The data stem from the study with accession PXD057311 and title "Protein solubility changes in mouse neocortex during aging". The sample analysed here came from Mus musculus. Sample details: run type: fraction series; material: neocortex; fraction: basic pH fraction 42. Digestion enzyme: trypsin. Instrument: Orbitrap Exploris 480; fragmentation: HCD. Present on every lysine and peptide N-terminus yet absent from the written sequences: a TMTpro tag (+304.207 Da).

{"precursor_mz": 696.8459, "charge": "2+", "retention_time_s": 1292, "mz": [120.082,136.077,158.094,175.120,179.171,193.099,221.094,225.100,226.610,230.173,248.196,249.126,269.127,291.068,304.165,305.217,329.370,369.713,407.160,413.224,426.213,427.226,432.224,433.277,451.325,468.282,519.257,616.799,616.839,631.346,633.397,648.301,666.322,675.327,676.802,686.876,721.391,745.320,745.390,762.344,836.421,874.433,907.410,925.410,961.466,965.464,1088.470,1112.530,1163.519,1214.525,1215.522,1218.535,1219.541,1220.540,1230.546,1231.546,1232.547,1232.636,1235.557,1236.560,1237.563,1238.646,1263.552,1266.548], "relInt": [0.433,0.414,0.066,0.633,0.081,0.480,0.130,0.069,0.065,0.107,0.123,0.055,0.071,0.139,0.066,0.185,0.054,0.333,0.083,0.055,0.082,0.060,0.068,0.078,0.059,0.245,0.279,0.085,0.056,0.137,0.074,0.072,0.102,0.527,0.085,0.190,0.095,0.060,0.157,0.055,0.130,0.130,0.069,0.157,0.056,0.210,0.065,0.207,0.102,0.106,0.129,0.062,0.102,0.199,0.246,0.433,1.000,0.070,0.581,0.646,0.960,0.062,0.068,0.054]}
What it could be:
1. YYNESQER, probability 0.99
Calculated monoisotopic mass: 1391.6642 Da
Share of listed intensity explained: 24%
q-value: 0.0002
Precursor neutral mass: 1391.677 Da
Explained peaks:
175.120: y1
304.165: y2
432.224: y3
519.257: y4
648.301: y5
762.344: y6
925.410: y7
468.282: b1
631.346: b2
745.390: b3
874.433: b4
961.466: b5
158.094: y1-NH3
745.320: y6-NH3
407.160: YNE internal
136.077: immonium Y
305.217: tag ion